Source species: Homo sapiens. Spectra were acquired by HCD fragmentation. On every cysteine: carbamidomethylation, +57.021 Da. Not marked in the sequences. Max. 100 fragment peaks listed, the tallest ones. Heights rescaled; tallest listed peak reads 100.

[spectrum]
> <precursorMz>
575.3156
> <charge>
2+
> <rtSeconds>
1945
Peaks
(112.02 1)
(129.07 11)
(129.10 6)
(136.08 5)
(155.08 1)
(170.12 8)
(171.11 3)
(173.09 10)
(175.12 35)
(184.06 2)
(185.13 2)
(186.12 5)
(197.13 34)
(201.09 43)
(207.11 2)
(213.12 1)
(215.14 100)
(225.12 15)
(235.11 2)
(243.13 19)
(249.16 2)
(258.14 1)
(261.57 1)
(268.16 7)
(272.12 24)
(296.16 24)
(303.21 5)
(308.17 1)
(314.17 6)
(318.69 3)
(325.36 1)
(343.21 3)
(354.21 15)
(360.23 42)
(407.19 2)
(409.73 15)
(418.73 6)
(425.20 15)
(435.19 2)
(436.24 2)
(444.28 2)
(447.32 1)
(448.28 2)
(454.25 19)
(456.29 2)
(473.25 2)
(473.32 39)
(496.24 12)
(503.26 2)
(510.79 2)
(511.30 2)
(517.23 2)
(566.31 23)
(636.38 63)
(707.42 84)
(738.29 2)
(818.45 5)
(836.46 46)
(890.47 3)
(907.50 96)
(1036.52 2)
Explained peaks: 473.32 (y5); 636.38 (y6); 318.69 (y6^2); 707.42 (y7); 354.21 (y7^2); 836.46 (y8); 418.73 (y8^2); 907.50 (y9); 454.25 (y9^2); 243.13 (b2); 456.29 (y5-NH3); 818.45 (y8-H2O); 409.73 (y8-H2O^2); 890.47 (y9-NH3); 225.12 (b2-H2O); 296.16 (b3-H2O); 425.20 (b4-H2O); 496.24 (b5-H2O); 215.14 (a2); 566.31 (prec-H2O^2); 136.08 (imm Y)
Peptide matches:
1. EIAEAYLGGKV	90%
Calculated mass: 1148.6077 Da
Precursor error: +7.7 ppm
Cleavages seen: 5 of 10
Source protein: Heat shock-related 70 kDa protein 2 (HSPA2, P54652)
Location: 130-140
Stretches of unproven order: E1-I2, L7-V11